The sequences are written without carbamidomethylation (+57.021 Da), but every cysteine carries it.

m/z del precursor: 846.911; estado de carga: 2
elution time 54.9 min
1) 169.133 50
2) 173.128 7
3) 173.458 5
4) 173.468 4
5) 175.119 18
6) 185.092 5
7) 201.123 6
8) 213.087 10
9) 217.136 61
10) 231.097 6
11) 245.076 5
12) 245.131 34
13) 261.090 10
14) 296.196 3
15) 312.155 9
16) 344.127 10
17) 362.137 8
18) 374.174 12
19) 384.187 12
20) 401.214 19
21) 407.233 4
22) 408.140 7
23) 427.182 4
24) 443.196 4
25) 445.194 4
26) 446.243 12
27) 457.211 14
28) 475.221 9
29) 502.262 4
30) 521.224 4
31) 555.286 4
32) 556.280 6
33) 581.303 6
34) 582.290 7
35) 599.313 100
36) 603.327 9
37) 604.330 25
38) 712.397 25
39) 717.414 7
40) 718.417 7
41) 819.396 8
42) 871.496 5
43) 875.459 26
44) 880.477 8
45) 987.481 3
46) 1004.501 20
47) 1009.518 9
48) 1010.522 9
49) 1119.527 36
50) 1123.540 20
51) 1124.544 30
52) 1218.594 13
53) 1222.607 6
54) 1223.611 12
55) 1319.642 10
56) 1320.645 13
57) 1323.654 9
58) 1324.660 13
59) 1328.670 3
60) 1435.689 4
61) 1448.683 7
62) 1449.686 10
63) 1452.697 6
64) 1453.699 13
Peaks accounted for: y1 +R at 175.119, y3 +PE at 401.214, y4 +T at 502.262, y5 +P at 599.313, y6 +I at 712.397, y7 +Y at 875.459, y8 +E at 1004.501, y9 +D at 1119.527, y10 +V at 1218.594, y11 +T at 1319.642, y12 +E at 1448.683, b2 +LM at 245.131, b3 +E at 374.174, b4 +T at 475.221, y3-NH3 at 384.187, y5-H2O at 581.303, y5-NH3 at 582.290, y8-NH3 at 987.481, b4-H2O at 457.211, b5-H2O at 556.280, a2 at 217.136, int. TV-CO at 173.128, int. TV at 201.123, int. ET-H2O at 213.087, int. ET at 231.097, int. DE at 245.076, int. ME at 261.090, int. MET-H2O at 344.127, int. MET at 362.137, int. DEY at 408.140, int. ETVD at 445.194, int. DEYI at 521.224, y11 isotope at 1320.645, y12 isotope at 1449.686
Putative peptide: LMETVDEYIPTPER
Confidence: 0.99
Modified residues: none | Elemental formula: C74H117N17O26S | Calculated monoisotopic mass: 1691.8076 Da | Backbone bonds with an ion: 11 of 13 | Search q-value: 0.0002

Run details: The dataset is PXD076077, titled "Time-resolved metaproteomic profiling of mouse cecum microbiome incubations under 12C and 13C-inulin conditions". Cleavage enzyme: trypsin. The spectra come from Orbitrap Fusion, and fragmentation was by HCD.